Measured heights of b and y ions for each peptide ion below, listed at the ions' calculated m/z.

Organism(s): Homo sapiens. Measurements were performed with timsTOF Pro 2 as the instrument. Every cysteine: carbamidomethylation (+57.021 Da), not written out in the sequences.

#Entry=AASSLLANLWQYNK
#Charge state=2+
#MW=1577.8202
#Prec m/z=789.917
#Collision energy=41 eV
424.219 59 y3+ | 430.230 71 b5+
552.278 52 y4+ | 728.394 34 b8+
738.357 51 y5+ | 841.478 36 b9+
851.441 49 y6+ | 965.484 98 y7+
1036.521 93 y8+ | 1149.605 100 y9+
1349.721 34 y11+ | 1436.753 24 y12+

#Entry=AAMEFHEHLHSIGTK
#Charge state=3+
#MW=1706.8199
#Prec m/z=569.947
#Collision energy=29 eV
248.160 100 y2+ | 305.182 25 y3+
418.266 81 y4+ | 446.754 78 y8++
505.298 50 y5+ | 511.275 97 y9++
579.804 68 y10++ | 602.272 60 b10++
642.357 62 y6+ | 645.788 46 b11++
653.339 30 y11++ | 687.292 29 b6+
702.330 51 b12++ | 717.860 90 y12++
730.841 66 b13++ | 755.441 28 y7+
783.380 92 y13++ | 818.899 34 y14++
892.500 53 y8+ | 953.393 35 b8+
1021.543 33 y9+ | 1066.477 46 b9+

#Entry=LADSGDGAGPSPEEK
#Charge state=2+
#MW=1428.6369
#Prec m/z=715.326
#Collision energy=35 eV
300.155 27 b3+ | 387.187 52 b4+
405.198 36 y3+ | 444.209 28 b5+
502.251 43 y4+ | 559.236 25 b6+
589.283 47 y5+ | 686.336 63 y6+
687.294 51 b8+ | 743.357 41 y7+
744.316 25 b9+ | 814.394 32 y8+
841.369 24 b10+ | 871.416 100 y9+
928.401 33 b11+ | 986.443 28 y10+
1043.464 45 y11+ | 1130.496 16 y12+
1154.496 42 b13+ | 1245.523 37 y13+
1316.560 16 y14+

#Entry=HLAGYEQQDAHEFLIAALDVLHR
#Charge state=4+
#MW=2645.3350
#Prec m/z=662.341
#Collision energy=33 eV
251.150 37 b2+ | 312.178 28 y2+
336.161 23 b6++ | 376.724 70 y6++
412.243 73 y7++ | 425.262 45 y3+
524.330 37 y4+ | 542.272 24 b5+
625.781 61 b11++ | 639.357 70 y5+
690.302 75 b12++ | 752.441 39 y6+
763.837 77 b13++ | 767.430 47 y13++
820.379 100 b14++ | 823.478 23 y7+
876.921 38 b15++ | 894.516 29 y8+
912.439 23 b16++ | 927.432 27 b8+
947.958 22 b17++ | 1004.500 56 b18++
1007.600 75 y9+ | 1113.496 33 b10+
1120.684 35 y10+